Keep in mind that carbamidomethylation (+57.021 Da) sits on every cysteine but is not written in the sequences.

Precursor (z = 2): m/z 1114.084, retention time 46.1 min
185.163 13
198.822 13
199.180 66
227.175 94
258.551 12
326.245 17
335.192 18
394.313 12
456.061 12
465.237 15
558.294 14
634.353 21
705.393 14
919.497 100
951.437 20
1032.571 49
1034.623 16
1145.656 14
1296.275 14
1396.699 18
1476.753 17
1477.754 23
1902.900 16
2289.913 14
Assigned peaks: y3 = 335.192 | y5 = 634.353 | y8 = 919.497 | y9 = 1032.571 | y10 = 1145.656 | y13 = 1476.753 | b2 = 227.175 | b3 = 326.245 | a2 = 199.180 | y13 isotope = 1477.754
Top candidate: LIVFDYDDTILPTSWITSK
How sure: probable, 90%
Next best: none in contention
Mods: none
Intensity explained: 67%

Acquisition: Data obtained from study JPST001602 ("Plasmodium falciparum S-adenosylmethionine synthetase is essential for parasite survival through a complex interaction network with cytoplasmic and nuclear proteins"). Sample details: organism: Plasmodium falciparum; strain: NF54; extract: streptavidin pull-down of biotinylated proteins; method: nanoLC-MS/MS Orbitrap Exploris 480 DDA positive mode. Digested with trypsin. Precursors were fragmented using HCD.